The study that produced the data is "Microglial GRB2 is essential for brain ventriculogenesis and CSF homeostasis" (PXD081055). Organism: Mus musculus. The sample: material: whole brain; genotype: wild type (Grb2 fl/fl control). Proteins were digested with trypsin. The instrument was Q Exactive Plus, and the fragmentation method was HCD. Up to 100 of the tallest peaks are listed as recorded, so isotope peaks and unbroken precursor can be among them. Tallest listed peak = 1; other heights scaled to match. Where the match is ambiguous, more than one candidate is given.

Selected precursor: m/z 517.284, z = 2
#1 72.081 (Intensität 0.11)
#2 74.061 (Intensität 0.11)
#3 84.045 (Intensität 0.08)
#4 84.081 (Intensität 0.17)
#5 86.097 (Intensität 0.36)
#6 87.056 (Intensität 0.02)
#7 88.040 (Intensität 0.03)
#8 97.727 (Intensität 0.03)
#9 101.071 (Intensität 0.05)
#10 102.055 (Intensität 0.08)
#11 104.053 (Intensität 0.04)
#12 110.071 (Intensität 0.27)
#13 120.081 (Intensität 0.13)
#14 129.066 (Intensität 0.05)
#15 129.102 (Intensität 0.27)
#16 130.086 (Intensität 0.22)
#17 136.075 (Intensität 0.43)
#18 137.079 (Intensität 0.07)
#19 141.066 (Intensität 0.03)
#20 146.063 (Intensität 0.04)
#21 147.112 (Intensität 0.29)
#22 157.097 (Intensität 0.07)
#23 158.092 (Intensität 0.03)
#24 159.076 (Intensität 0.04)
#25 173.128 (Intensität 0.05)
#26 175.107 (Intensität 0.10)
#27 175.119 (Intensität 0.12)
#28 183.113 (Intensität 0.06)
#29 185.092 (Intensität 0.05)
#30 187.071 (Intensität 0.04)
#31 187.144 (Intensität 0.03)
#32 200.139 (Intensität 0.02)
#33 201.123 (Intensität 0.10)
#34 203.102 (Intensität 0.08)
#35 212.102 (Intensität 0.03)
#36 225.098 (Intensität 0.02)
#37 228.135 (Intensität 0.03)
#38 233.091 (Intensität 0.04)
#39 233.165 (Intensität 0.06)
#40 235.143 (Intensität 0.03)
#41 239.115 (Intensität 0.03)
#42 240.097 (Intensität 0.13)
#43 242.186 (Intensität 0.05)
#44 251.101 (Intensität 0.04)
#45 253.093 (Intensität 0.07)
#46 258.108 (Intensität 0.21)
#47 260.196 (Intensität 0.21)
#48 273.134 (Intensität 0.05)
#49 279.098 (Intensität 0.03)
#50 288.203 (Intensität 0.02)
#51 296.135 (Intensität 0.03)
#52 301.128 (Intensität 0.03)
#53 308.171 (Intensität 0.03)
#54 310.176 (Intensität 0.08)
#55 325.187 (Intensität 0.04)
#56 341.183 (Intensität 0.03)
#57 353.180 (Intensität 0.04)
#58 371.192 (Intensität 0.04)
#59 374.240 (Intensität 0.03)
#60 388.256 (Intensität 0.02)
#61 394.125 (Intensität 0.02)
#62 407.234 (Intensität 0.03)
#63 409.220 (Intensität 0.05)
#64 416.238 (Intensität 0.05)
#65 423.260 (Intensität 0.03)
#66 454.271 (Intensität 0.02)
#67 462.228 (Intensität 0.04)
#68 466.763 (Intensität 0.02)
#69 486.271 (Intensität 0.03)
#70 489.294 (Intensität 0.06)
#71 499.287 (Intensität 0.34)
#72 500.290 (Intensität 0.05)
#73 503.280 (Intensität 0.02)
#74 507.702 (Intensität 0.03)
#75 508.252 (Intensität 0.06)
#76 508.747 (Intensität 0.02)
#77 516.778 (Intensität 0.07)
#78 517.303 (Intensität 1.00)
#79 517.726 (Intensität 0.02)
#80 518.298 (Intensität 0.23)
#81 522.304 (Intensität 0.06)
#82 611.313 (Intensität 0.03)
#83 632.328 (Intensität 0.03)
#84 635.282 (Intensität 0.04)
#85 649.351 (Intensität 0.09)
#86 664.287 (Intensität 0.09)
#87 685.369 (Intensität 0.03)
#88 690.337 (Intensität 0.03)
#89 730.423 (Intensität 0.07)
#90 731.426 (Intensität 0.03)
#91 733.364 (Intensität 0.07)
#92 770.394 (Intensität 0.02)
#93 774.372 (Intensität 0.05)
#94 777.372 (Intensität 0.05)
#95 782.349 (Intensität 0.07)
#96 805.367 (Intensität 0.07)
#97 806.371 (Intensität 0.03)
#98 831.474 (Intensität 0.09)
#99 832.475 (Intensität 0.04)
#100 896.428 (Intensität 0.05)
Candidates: {"TTTGHLIYK": 0.90}
Chemical formula: C47H76N12O14
Intensity explained: 36%
Bonds covered: 6 of 8
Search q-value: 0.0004
Precursor neutral mass: 1032.553 Da
Stretches of unproven order: G4-L6
Labelled peaks: 147.112 (y1) | 310.176 (y2) | 423.260 (y3) | 730.423 (y6) | 831.474 (y7) | 416.238 (y7(2+)) | 466.763 (y8(2+)) | 203.102 (b2) | 611.313 (b6) | 129.102 (y1-18) | 130.086 (y1-17) | 407.234 (y7-18(2+)) | 185.092 (b2-18) | 74.061 (a1) | 175.107 (a2) | 296.135 (int(TGH)) | 308.171 (int(GHL)) | 409.220 (int(TGHL)) | 84.081 (imm K-17) | 86.097 (imm L/I) | 110.071 (imm H) | 136.075 (imm Y) | 137.079 (imm Y iso1) | 731.426 (y6 iso1) | 832.475 (y7 iso1)